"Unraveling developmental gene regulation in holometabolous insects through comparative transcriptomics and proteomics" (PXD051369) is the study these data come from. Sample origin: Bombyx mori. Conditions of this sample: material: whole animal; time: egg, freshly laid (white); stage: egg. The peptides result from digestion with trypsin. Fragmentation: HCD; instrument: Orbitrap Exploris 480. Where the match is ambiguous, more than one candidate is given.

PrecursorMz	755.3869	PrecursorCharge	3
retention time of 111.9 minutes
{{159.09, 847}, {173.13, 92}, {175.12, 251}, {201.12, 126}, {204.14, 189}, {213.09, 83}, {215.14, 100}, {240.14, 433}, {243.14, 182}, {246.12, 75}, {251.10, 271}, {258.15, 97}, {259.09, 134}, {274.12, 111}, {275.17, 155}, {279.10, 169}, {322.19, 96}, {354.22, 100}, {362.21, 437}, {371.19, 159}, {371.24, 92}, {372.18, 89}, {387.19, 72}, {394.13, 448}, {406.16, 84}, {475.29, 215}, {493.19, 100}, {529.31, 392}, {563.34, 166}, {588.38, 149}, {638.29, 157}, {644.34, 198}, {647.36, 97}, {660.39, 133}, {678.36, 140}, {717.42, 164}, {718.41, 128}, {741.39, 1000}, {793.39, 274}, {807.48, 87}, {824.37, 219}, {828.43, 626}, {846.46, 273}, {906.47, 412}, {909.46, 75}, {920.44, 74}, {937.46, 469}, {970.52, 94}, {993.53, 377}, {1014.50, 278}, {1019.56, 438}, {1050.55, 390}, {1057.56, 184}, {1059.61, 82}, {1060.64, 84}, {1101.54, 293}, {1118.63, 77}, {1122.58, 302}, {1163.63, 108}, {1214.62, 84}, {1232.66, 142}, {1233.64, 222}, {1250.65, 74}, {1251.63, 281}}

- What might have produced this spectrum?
  NSLGHEWLLLSWSPDSAPVR
Certainty: good, 90%
Not ruled out: none found

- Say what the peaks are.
  159.09 (imm. W), 173.13 (int. SL-28), 175.12 (y_1), 201.12 (int. SL), 213.09 (int. PD), 240.14 (int. SLG-18), 246.12 (b_5-18^2+), 258.15 (int. SLG), 274.12 (int. SW), 354.22 (y_3-17), 371.24 (y_3), 529.31 (y_5), 638.29 (b_6), 644.34 (y_6), 741.39 (y_7), 824.37 (b_7), 828.43 (y_8), 909.46 (a_8), 920.44 (b_8-17), 937.46 (b_8), 1014.50 (y_9), 1050.55 (b_9), 1101.54 (y_10), 1163.63 (b_10), 1214.62 (y_11), 1232.66 (b_11-18), 1233.64 (b_11-17), 1250.65 (b_11)
Probably co-isolated: DYDVLLDDGFALR (2+), giving 279.10 (b_2), 394.13 (b_3), 493.19 (b_4), 563.34 (y_5), 678.36 (y_6), 793.39 (y_7), 906.47 (y_8), 1019.56 (y_9), 1118.63 (y_10)